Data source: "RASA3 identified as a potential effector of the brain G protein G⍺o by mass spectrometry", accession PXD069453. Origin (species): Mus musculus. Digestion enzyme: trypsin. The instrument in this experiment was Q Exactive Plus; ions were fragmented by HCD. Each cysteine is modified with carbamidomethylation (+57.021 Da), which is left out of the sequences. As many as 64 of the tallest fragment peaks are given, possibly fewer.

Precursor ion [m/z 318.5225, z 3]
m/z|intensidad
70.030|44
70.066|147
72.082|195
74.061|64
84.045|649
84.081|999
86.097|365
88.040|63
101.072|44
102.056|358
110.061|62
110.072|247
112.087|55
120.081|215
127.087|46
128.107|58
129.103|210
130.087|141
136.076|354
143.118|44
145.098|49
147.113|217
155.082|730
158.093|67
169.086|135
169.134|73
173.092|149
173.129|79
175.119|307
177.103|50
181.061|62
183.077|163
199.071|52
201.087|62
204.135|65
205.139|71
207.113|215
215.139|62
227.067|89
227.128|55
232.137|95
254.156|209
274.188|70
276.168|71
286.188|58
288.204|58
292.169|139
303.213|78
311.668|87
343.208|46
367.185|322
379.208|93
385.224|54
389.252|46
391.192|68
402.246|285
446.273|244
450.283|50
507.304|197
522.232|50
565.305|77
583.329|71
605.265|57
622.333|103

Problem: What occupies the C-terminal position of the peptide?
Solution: Residue: arginine (R).

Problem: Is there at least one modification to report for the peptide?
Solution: Negative.

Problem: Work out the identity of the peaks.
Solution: 175.12 is y1, 276.17 is y2, 389.25 is y3, 446.27 is y4, 583.33 is y5, 292.17 is y5^2+, 565.31 is b5, 158.09 is y1-NH3, 74.06 is Imm-T, 84.05 is Imm-E-H2O, 84.08 is Imm-K-NH3, 86.10 is Imm-L/I, 102.06 is Imm-E, 110.07 is Imm-H, 112.09 is Imm-R-NH3

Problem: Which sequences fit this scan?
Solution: KLEHGLTR, 99%

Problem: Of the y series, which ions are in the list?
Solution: y1, y2, y3, y4 and y5.

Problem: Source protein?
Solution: Syndetin (Vps50, Q8CI71), residues 379 to 386.

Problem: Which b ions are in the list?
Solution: b5.

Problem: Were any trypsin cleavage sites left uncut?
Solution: Cleavage did not occur after K1; the total is 1.